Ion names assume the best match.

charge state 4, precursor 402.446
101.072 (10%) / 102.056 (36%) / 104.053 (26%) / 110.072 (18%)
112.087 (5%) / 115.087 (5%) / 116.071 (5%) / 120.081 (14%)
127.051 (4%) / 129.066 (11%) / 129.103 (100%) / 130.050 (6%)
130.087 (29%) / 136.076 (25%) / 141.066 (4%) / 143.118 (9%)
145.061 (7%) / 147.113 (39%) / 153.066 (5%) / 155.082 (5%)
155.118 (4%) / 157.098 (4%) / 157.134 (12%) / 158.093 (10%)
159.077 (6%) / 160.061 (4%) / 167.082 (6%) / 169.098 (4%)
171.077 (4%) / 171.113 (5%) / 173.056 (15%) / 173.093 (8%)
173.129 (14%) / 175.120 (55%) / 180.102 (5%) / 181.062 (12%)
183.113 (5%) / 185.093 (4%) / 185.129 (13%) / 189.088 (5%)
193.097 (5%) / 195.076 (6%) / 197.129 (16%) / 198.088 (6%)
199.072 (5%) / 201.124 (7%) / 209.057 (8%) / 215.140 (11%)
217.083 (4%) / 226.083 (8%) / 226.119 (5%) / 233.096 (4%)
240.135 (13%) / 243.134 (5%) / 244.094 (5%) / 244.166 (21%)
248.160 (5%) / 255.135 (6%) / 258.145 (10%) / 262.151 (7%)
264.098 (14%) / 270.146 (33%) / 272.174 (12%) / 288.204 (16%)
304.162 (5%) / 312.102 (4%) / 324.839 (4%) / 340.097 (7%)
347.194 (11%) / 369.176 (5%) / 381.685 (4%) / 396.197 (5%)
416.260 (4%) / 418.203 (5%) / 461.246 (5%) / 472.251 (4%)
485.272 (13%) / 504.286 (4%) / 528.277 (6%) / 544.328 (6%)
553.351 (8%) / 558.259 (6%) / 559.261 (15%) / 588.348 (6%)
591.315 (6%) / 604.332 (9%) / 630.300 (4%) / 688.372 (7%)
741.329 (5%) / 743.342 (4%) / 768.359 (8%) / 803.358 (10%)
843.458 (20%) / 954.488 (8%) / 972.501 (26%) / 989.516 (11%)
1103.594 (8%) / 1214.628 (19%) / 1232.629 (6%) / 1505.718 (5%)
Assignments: 147.11 is y1; 347.19 is y3; 604.33 is y5; 1103.59 is y9; 1232.63 is y10; 244.09 is b2; 129.10 is y1-H2O; 130.09 is y1-NH3; 258.15 is y2-H2O; 843.46 is y7-H2O; 972.50 is y8-H2O; 1214.63 is y10-H2O; 226.08 is b2-H2O; 102.06 is a1; 104.05 is immonium M
Best hit: ENMELEEKEKAEK (confidence 99%)
Modified residues: none | Chemical formula: C66H111N17O27S | Matched intensity: 33% | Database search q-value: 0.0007 | Species: Homo sapiens | Observed mass: 1605.755 Da

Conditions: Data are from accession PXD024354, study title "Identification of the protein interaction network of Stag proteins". organism=Homo sapiens. Sample details: strain: HCT116 RAD21-mAID-mClover OsTIR1; material: chromatin-bound protein immunoprecipitate. Digestion: trypsin. Tandem mass spectra were obtained on Q Exactive. Charge deconvolution was applied to those fragments whose charge was readable.